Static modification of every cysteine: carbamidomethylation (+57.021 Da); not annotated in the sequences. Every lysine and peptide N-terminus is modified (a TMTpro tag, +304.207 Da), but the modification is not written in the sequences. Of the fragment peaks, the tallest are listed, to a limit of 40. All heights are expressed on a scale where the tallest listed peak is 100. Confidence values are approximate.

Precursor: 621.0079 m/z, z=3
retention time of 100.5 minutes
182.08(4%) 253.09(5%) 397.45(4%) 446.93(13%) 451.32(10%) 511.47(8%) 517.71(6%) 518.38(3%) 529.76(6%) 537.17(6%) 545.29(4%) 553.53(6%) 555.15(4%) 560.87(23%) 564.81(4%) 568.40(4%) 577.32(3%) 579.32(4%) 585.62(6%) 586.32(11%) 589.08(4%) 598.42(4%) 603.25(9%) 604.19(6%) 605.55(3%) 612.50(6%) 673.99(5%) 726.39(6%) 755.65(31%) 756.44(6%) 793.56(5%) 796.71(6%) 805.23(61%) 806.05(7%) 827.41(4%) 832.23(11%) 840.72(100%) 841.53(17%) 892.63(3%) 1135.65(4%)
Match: LVYLVENPGGYVAY - 0.99
Mods: only the fixed ones
Elemental formula: C83[13C]7H134N16[15N]2O24
Theoretical neutral mass: 1859.9994 Da
Species: Homo sapiens
Specificity: one end was not made by the enzyme
Labelled peaks:
182.08  y1
253.09  y2
446.93  b5^2+
511.47  b6^2+
568.40  b7^2+
673.99  b10^2+
726.39  y7
755.65  b11^2+
793.56  b4
805.23  b12^2+
840.72  b13^2+
892.63  b5
1135.65  b7

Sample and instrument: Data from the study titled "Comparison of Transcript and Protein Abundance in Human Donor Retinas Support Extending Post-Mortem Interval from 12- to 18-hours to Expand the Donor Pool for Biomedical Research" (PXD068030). This sample is of Homo sapiens origin. Cleavage enzyme: trypsin. Fragment spectra were generated by CID and measured on Orbitrap Eclipse. Fragments were measured at unit resolution, so match them within 0.5 m/z.